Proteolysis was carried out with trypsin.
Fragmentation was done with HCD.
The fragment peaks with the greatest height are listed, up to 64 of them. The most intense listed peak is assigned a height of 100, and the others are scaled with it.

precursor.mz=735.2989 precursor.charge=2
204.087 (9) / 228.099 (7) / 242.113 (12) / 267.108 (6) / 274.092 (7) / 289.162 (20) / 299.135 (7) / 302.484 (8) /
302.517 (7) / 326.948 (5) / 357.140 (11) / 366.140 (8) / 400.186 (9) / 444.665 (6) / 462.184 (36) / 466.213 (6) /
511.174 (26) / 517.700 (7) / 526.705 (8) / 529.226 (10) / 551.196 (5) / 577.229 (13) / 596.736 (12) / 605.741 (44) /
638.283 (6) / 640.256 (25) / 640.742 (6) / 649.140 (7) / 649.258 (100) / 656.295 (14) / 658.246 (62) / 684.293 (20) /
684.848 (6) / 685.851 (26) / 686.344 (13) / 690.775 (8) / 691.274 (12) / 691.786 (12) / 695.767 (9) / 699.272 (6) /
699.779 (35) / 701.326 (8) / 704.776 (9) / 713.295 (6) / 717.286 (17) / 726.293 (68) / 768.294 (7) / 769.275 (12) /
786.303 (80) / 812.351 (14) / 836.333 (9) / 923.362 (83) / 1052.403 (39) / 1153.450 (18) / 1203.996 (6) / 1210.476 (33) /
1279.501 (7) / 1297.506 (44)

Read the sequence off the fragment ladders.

Precursor record: m/z 735.2989 | charge 2+ | neutral mass 1468.583 Da.

y ions read from the C-terminal end; the starting point is water plus a proton (19.018):
y(n) 289.162: +270.144 = tentatively N + R, order unknown
y(n) 511.174: +222.012 = C(+119.00)
y(n) 658.246: +147.072 = F
y(n) 786.303: +128.057 = Q
y(n) 923.362: +137.059 = H
y(n) 1052.403: +129.041 = E
y(n) 1153.450: +101.047 = T
y(n) 1210.476: +57.026 = G
y(n) 1297.506: +87.030 = S
Step from the final y ion to the whole peptide (MH+): 172.08 = tentatively A + T, order unknown

With a proton (1.007) as the starting point, the b ladder from the N-terminus reads:
b(n) 684.293: +683.286 = a gap that this step does not resolve
b(n) 812.351: +128.058 = Q

These singly charged ions give only part of the sequence: {172.08}SGTEHQFC[Cysteinyl]{270.144}.

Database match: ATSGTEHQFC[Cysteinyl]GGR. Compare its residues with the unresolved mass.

Gap 172.08 -> AT (172.085)
Gap 270.144 -> GGR (270.144)
The whole peptide comes to 1468.582 Da, against 1468.583 measured.

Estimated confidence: 90%
What each peak is:
242.113: b3-H2O
267.108: EH internal
289.162: y3
299.135: b4-H2O
400.186: b5-H2O
462.184: y7 2+
511.174: y4
517.700: y8-H2O 2+
526.705: y8 2+
529.226: b6-H2O
577.229: y9 2+
596.736: y10-H2O 2+
605.741: y10 2+
640.256: y11-H2O 2+
640.742: y11-NH3 2+
649.258: y11 2+
656.295: a7
658.246: y5
684.293: b7
690.775: y12-H2O 2+
691.274: y12-NH3 2+
699.779: y12 2+
726.293: prec-H2O 2+
769.275: y6-NH3
786.303: y6
812.351: b8
923.362: y7
1052.403: y8
1153.450: y9
1210.476: y10
1279.501: y11-H2O
1297.506: y11